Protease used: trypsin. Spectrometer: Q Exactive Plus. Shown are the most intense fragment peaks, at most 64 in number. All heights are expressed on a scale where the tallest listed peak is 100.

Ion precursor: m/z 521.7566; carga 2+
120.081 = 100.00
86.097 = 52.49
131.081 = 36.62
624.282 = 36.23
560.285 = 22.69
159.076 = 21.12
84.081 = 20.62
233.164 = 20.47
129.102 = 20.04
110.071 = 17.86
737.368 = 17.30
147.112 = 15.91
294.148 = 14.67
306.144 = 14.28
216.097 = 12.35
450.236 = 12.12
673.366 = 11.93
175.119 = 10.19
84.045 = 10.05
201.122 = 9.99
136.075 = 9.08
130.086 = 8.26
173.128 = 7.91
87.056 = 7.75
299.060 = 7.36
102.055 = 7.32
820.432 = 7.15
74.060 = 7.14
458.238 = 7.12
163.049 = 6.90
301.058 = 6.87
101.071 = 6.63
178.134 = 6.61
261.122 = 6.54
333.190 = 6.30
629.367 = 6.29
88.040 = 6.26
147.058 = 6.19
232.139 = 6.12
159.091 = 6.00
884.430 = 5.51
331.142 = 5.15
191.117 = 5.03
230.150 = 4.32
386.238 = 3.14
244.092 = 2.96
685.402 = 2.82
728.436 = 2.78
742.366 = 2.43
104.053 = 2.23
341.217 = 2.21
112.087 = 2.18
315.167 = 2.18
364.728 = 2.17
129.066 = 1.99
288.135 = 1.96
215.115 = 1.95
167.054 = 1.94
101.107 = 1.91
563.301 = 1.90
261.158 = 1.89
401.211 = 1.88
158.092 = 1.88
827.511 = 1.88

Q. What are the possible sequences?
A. SAFLC(pam)GVM(ox)K
Posterior probability: 90%

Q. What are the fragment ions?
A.
120.081 immonium F
86.097 immonium L/I
131.081 a2
624.282 y5
560.285 y5-64
159.076 b2
84.081 immonium K-17
233.164 int FL-28
129.102 y1-18
737.368 y6
147.112 y1
294.148 y2
306.144 b3
450.236 y4
673.366 y6-64
130.086 y1-17
820.432 y7-64
884.430 y7
331.142 int C(pam)GV
230.150 y2-64
386.238 y4-64
104.053 immonium M
288.135 b3-18
101.107 immonium K
261.158 int FL

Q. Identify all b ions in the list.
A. b2 and b3.